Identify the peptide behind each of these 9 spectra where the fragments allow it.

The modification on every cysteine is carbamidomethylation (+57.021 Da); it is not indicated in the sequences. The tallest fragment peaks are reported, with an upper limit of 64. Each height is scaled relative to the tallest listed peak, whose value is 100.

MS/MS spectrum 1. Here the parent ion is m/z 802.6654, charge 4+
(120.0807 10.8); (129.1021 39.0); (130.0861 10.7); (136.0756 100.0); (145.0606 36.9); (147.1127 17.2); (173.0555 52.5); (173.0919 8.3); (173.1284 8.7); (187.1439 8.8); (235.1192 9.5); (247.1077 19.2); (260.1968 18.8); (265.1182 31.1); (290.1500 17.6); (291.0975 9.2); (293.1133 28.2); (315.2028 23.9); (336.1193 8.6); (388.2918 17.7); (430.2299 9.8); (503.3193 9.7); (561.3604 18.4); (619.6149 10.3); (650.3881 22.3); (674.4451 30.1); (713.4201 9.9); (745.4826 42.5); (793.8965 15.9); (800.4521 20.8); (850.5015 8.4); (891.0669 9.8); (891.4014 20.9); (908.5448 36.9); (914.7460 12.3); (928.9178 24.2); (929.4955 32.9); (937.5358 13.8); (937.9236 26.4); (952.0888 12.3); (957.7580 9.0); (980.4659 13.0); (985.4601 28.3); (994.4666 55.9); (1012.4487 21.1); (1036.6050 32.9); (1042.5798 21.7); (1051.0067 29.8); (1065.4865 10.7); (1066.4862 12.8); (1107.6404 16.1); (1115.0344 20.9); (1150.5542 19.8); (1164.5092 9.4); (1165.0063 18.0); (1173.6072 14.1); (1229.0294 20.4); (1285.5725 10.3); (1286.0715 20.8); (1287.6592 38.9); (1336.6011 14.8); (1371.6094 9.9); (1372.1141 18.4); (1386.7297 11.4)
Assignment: unknown

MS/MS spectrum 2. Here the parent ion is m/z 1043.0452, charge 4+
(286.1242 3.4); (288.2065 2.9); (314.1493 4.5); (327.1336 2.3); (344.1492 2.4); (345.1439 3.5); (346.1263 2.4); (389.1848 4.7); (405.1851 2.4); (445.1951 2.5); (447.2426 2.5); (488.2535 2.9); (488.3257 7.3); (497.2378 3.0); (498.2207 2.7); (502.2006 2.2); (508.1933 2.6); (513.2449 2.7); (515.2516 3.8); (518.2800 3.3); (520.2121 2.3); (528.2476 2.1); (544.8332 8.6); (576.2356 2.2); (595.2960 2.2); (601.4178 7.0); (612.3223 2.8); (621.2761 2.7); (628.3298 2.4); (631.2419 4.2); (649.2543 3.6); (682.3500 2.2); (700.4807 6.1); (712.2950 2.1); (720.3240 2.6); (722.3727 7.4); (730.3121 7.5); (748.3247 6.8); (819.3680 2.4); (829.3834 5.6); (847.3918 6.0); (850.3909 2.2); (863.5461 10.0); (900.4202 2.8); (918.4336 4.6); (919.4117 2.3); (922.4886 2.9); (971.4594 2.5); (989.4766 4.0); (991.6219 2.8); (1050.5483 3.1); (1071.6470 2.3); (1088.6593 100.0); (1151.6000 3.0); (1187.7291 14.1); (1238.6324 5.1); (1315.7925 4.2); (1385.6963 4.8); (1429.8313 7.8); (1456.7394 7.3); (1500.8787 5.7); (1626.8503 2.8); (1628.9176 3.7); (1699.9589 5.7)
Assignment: ATMTDEVVAATTNSILTQSAM(ox)AMIAQANQVPQYVLSLLR as its M+2 isotope
Certainty: 0.45
Other contenders: ATMTDEVVAATTNSILTQSAMAM(ox)IAQANQVPQYVLSLLR as its M+2 isotope, 0.35; ATMTDEVVAATTN(deam)SILTQSAM(ox)AMIAQANQVPQYVLSLLR as its M+1 isotope, 0.15
Peak identities (first sequence): [(286.1242, "b3-18"), (288.2065, "y2"), (314.1493, "internal-QAN"), (344.1492, "internal-DEV"), (346.1263, "internal-TDE"), (389.1848, "internal-PQY"), (405.1851, "b4"), (445.1951, "internal-TDEV"), (488.2535, "internal-VPQY"), (488.3257, "y4"), (502.2006, "b5-18"), (520.2121, "b5"), (544.8332, "y9^2"), (601.4178, "y5"), (631.2419, "b6-18"), (649.2543, "b6"), (700.4807, "y6"), (720.3240, "a7"), (730.3121, "b7-18"), (748.3247, "b7"), (829.3834, "b8-18"), (847.3918, "b8"), (863.5461, "y7"), (900.4202, "b9-18"), (918.4336, "b9"), (971.4594, "b10-18"), (989.4766, "b10"), (991.6219, "y8"), (1071.6470, "y9-17"), (1088.6593, "y9"), (1187.7291, "y10"), (1315.7925, "y11"), (1429.8313, "y12"), (1500.8787, "y13"), (1628.9176, "y14"), (1699.9589, "y15")]

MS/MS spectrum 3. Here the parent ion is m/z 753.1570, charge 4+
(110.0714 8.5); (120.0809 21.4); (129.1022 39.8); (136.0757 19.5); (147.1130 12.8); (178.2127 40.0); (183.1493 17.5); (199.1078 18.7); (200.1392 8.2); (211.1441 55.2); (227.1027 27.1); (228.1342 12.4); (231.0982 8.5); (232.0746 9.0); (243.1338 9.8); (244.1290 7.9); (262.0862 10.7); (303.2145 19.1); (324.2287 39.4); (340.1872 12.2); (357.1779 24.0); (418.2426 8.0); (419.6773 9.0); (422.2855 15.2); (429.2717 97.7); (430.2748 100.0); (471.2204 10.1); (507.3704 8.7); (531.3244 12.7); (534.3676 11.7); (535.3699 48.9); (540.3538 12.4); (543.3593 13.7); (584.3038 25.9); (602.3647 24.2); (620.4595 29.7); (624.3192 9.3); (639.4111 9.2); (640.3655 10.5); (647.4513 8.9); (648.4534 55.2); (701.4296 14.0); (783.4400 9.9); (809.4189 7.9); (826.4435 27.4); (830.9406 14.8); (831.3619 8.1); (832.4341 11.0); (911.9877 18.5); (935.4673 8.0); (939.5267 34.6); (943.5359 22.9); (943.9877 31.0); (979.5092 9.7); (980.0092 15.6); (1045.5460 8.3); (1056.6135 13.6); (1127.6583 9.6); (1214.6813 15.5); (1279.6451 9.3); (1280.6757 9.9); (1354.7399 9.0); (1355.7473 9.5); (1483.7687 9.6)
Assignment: (ac)-AIEN(deam)IKNIIAPELEGM(ox)SALNQVAIDRK
Certainty: 0.85
Other contenders: (ac)-AIENIKN(deam)IIAPELEGM(ox)SALNQVAIDRK, 0.05
Formula: C130H221N35O44S
Peak identities (first sequence): [(129.1022, "y1-18"), (147.1130, "y1"), (303.2145, "y2"), (340.1872, "internal-PEL"), (418.2426, "y3"), (471.2204, "b4"), (531.3244, "y4"), (584.3038, "b5"), (602.3647, "y5"), (701.4296, "y6"), (826.4435, "b7"), (830.9406, "y15^2"), (911.9877, "y17-64^2"), (935.4673, "y17-17^2"), (939.5267, "b8"), (943.5359, "y8"), (943.9877, "y17^2"), (979.5092, "y18^2"), (980.0092, "y18^2 iso1"), (1056.6135, "y9"), (1127.6583, "y10"), (1214.6813, "y11"), (1354.7399, "y13-64"), (1355.7473, "y13-64 iso1")]

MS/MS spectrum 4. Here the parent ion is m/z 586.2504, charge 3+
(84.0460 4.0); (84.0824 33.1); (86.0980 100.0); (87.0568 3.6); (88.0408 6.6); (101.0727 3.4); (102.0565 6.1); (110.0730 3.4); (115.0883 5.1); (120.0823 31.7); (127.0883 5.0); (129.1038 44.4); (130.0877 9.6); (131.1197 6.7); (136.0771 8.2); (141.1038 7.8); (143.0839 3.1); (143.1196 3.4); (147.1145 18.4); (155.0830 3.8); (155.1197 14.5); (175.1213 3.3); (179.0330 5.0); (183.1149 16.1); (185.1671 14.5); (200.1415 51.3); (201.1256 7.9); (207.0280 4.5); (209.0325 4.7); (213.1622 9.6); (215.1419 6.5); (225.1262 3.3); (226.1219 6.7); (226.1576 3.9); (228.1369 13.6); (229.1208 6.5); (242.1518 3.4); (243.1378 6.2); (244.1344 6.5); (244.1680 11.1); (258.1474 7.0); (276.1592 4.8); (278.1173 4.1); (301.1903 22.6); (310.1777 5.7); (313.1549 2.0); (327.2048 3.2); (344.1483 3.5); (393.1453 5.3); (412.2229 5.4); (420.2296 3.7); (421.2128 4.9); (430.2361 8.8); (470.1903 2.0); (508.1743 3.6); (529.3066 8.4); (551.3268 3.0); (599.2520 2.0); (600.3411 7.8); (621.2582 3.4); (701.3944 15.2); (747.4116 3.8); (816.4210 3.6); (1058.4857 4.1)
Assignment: no reliable match

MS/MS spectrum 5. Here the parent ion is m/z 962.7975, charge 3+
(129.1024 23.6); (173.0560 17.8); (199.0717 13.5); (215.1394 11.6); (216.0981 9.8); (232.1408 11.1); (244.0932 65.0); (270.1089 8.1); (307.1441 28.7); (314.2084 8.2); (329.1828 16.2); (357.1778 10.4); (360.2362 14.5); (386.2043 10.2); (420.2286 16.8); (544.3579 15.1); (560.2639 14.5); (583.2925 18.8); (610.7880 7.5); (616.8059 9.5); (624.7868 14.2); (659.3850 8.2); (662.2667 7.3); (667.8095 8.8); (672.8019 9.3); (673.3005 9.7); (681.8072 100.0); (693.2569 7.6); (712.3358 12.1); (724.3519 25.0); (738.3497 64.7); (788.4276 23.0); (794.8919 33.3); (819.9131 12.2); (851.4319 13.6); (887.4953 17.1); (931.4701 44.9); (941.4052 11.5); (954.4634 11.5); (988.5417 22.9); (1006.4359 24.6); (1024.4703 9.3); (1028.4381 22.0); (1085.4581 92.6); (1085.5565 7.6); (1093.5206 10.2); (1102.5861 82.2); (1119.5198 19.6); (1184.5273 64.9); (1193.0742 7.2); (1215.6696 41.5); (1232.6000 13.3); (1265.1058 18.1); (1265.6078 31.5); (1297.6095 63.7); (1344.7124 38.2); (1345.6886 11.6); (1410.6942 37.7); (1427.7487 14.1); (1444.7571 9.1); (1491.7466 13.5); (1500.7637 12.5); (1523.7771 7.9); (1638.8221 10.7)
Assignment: N(deam)GAIGSTVAHDSHNIILVGSNDEYLCK as its M+1 isotope
Certainty: 0.99
Formula: C122H193N35O44S
Peak identities: [(129.1024, "y1-18"), (173.0560, "b2"), (216.0981, "a3"), (244.0932, "b3"), (307.1441, "y2"), (329.1828, "a4"), (357.1778, "b4"), (420.2286, "y3"), (583.2925, "y4"), (624.7868, "b13^2"), (672.8019, "b14-18^2"), (673.3005, "b14-18^2 iso1"), (681.8072, "b14^2"), (712.3358, "y5"), (738.3497, "b15^2"), (794.8919, "b16^2"), (851.4319, "b17^2"), (931.4701, "y16^2"), (941.4052, "y7"), (1024.4703, "b11"), (1028.4381, "y8"), (1085.4581, "y9"), (1184.5273, "y10"), (1193.0742, "y21^2"), (1265.1058, "y23^2"), (1265.6078, "y23^2 iso1"), (1297.6095, "y11"), (1410.6942, "y12"), (1523.7771, "y13")]

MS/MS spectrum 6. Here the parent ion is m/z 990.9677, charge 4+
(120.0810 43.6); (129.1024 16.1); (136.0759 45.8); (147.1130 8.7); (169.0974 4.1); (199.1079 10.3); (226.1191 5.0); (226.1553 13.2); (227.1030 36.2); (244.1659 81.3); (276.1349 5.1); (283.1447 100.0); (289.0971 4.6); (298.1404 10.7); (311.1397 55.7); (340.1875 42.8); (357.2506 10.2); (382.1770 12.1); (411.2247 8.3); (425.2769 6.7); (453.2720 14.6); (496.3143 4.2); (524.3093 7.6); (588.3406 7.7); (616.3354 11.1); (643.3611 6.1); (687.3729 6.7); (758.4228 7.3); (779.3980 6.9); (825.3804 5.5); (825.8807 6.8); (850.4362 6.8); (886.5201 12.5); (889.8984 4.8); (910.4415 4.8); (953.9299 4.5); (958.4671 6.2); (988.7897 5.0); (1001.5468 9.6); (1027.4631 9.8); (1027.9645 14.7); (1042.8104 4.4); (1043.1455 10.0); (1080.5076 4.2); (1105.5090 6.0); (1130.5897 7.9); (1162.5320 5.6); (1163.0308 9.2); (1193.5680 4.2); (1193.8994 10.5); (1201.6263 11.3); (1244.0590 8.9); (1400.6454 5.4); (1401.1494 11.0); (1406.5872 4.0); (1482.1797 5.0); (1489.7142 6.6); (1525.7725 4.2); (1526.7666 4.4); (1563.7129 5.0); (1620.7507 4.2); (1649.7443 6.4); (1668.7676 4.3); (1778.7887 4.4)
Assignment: FYAPELLYYANKYNGVFQECCQAEDKGACLLPK as its M+1 isotope
Certainty: 0.85
Formula: C179H263N43O53S3
Peak identities: [(120.0810, "F immonium"), (129.1024, "y1-18"), (136.0759, "Y immonium"), (147.1130, "y1"), (169.0974, "internal-AP"), (199.1079, "internal-PE-28"), (226.1553, "y2-18"), (227.1030, "internal-PE"), (244.1659, "y2"), (276.1349, "internal-FQ"), (283.1447, "a2"), (289.0971, "internal-CQ"), (298.1404, "internal-APE"), (311.1397, "b2"), (340.1875, "internal-PEL"), (357.2506, "y3"), (382.1770, "b3"), (411.2247, "internal-APEL"), (453.2720, "internal-PELL"), (616.3354, "internal-PELLY"), (758.4228, "y7"), (779.3980, "internal-PELLYY"), (825.3804, "y14^2"), (825.8807, "y14^2 iso1"), (886.5201, "y8"), (889.8984, "y15^2"), (953.9299, "y16^2"), (1001.5468, "y9"), (1027.4631, "y17^2"), (1027.9645, "y17^2 iso1"), (1042.8104, "y26^3"), (1043.1455, "y26^3 iso1"), (1080.5076, "y27^3"), (1105.5090, "y19^2"), (1130.5897, "y10"), (1162.5320, "y20^2"), (1163.0308, "y20^2 iso1"), (1193.5680, "y30^3"), (1193.8994, "y30^3 iso1"), (1201.6263, "y11"), (1244.0590, "y21^2"), (1400.6454, "y24^2"), (1401.1494, "y24^2 iso1"), (1482.1797, "y25^2"), (1489.7142, "y13"), (1563.7129, "y26^2"), (1649.7443, "y14"), (1778.7887, "y15")]

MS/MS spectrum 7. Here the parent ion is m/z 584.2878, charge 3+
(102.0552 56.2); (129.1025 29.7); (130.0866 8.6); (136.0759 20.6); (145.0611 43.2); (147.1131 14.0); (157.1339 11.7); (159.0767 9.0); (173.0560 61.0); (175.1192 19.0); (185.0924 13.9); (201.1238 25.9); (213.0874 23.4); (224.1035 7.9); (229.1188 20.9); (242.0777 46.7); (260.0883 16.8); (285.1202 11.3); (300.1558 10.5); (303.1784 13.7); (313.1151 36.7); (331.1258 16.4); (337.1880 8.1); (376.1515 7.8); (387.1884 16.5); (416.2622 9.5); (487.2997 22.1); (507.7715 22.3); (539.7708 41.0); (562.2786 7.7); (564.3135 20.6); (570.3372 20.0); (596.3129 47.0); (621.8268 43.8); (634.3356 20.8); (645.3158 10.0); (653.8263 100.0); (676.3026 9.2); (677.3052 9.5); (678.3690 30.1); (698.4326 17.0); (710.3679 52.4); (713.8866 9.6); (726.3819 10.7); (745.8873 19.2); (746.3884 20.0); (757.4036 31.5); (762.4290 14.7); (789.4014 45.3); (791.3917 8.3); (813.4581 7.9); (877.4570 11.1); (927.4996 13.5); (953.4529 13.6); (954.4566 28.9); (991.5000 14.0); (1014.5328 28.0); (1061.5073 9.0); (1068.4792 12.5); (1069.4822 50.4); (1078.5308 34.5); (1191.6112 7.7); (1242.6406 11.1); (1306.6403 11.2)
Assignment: (ac)-ESAIDLSNDKM(ox)ALQR as its M+2 isotope
Certainty: 0.99
Formula: C71H121N21O28S
Peak identities: [(102.0552, "E immonium"), (175.1192, "y1"), (300.1558, "internal-AID"), (303.1784, "y2"), (387.1884, "internal-SAID"), (416.2622, "y3"), (487.2997, "y4"), (507.7715, "y9-64^2"), (539.7708, "y9^2"), (564.3135, "y10-64^2"), (570.3372, "y5-64"), (596.3129, "y10^2"), (621.8268, "y11-64^2"), (634.3356, "y5"), (645.3158, "y11-17^2"), (653.8263, "y11^2"), (678.3690, "y12-64^2"), (698.4326, "y6-64"), (710.3679, "y12^2"), (713.8866, "y13-64^2"), (745.8873, "y13^2"), (746.3884, "y13^2 iso1"), (757.4036, "y14-64^2"), (762.4290, "y6"), (789.4014, "y14^2"), (813.4581, "y7-64"), (877.4570, "y7"), (927.4996, "y8-64"), (991.5000, "y8"), (1014.5328, "y9-64"), (1061.5073, "y9-17"), (1078.5308, "y9"), (1191.6112, "y10"), (1242.6406, "y11-64"), (1306.6403, "y11")]

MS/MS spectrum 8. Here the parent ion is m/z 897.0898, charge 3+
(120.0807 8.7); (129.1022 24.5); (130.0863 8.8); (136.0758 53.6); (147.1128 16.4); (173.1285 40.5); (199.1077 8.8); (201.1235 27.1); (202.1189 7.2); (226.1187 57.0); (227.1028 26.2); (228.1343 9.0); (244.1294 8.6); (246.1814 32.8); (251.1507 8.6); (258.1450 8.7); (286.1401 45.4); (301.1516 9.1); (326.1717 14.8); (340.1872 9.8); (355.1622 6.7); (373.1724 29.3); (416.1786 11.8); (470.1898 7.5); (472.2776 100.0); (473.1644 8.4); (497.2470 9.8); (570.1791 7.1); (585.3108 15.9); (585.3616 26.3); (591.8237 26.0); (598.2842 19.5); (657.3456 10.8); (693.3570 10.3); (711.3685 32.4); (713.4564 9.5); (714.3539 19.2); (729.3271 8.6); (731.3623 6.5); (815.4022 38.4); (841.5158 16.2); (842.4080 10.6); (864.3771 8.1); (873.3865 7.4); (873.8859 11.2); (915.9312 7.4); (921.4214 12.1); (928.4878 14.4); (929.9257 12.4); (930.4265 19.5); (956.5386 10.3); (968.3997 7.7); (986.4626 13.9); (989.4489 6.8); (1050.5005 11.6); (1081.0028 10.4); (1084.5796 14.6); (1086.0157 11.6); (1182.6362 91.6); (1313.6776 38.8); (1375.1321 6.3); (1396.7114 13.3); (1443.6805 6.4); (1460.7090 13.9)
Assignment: unassigned

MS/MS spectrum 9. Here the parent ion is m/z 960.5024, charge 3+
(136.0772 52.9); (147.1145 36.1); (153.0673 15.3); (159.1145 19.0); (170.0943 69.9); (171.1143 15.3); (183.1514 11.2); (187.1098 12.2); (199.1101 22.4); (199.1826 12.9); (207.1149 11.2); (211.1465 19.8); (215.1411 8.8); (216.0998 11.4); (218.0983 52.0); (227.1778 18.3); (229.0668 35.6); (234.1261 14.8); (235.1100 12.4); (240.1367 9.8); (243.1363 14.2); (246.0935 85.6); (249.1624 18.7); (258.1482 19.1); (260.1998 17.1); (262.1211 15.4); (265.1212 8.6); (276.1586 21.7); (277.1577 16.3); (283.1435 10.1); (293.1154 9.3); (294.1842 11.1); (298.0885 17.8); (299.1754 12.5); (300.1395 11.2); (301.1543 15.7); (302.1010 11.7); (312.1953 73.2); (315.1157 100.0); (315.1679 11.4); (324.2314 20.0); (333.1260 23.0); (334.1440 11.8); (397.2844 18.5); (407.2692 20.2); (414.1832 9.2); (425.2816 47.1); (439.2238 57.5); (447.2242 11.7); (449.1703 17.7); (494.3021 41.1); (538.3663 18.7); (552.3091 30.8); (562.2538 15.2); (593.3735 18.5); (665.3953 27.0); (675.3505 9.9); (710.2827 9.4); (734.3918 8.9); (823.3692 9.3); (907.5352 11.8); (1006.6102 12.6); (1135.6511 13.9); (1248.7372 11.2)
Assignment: not identified

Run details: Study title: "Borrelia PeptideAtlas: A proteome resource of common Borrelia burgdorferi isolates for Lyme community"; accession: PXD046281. Sample species: Borreliella burgdorferi.